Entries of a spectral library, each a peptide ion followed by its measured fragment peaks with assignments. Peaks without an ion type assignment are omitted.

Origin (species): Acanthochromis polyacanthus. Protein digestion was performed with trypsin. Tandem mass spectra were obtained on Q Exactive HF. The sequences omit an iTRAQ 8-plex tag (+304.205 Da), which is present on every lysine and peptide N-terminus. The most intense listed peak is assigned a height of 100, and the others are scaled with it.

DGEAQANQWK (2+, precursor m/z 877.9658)
101.071 4 Imm-Q
159.092 27 Imm-W
200.103 3 int(AQ)
305.210 23 intact tag
420.237 100 b1
451.315 57 y1
477.258 13 b2
578.309 13 a3
606.303 43 b3
637.394 23 y2
649.339 4 a4
677.341 26 b4
748.432 4 y3-NH3
765.448 3 y3
805.397 35 b5
950.529 13 y5
990.478 25 b7
1101.511 8 b8-NH3
1118.539 33 b8
1149.619 10 y7
1276.620 3 a9
1304.616 12 b9
Match probability: 99%

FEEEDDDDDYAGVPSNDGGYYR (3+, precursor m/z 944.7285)
129.102 2 int(GV-CO)
136.076 100 Imm-Y
157.097 3 int(GV)
175.119 6 y1
185.092 3 int(PS)
231.062 3 int(DD)
346.087 2 int(DDD)
414.160 3 int(PSND)
452.279 15 b1
461.112 2 int(DDDD)
581.320 11 b2
615.289 22 y5
710.358 8 b3
839.408 8 b4
844.361 4 y7
931.383 8 y8
954.435 5 b5
1011.432 3 y9-NH3
1028.443 68 y9
1069.459 7 b6
1184.503 11 b7
1255.563 2 y12
1299.518 2 b8
1396.511 3 b9-H2O
1414.536 30 b9
Match probability: 99%

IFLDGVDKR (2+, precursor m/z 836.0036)
112.087 4 Imm-R-NH3
175.119 23 y1
305.210 45 intact tag
390.299 18 a1
418.294 89 b1
439.772 4 y5++
537.367 6 a2
565.362 22 b2
590.392 5 y2-NH3
607.417 100 y2
678.450 8 b3
722.446 5 y3
793.475 24 b4
878.534 51 y5
993.562 12 y6
1064.591 17 b7
1106.649 12 y7
1253.713 36 y8
Match probability: 99%

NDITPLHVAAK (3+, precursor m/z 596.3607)
110.072 100 Imm-H
305.210 22 intact tag
419.253 5 b1
451.317 32 y1
522.356 6 y2
534.276 10 b2
593.394 13 y3
647.364 7 b3
692.456 7 y4
730.403 7 b4-H2O
748.407 11 b4
958.550 13 b6
Match probability: 99%

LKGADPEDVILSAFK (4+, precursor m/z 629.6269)
305.210 36 intact tag
342.129 42 int(DPE)
418.294 32 b1
425.799 5 b2++
441.197 19 int(PEDV)
451.316 100 y1
457.158 9 int(DPED)
547.343 51 b5++
598.384 96 y2
669.424 33 y3
717.903 58 b8++
756.454 54 y4
767.440 40 b9++
869.536 16 y5
1093.677 30 b5
Match probability: 99%